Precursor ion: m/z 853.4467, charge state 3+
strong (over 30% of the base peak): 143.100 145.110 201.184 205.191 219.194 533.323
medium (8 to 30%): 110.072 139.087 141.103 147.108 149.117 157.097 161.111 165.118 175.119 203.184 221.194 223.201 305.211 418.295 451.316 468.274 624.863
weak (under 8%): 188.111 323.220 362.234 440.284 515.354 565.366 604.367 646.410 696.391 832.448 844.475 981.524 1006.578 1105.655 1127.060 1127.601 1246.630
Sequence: [iTRAQ8plex]-LDLM[Oxidation]DEGTDARDVLENK[iTRAQ8plex]
ID confidence: high
Also possible: none close
Mods: an iTRAQ 8-plex tag on the N-terminus, oxidation on M4 and an iTRAQ 8-plex tag on K17; Molecular formula: C93[13C]14H180N28[15N]2O39S; Calculated monoisotopic mass: 2557.3155 Da; Precursor mass error: +1.1 ppm; Share of listed intensity explained: 20%; Bonds covered: 6 of 16; Order not fixed by the main ion series: M4-D9, A10-E15
Peak identities: intact tag at 305.211 | b(1) at 418.295 | y(1) at 451.316 | b(2) at 533.323 | y(2) at 565.366 | y(8)++ at 624.863 | b(3) at 646.410 | b(5)-CH4SO at 844.475

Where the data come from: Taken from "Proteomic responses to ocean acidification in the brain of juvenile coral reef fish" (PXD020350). The sample analysed here came from Acanthochromis polyacanthus. Sample conditions: material: whole brain; time: juvenile, 5 weeks old; extract: protein, tryptic peptides, SCX fractionated; mixed channels: control and elevated CO2 (short-term, long-term, inter-generational) for sensitive and tolerant parental phenotypes. Digestion enzyme: trypsin. The mass spectrometer was Q Exactive HF.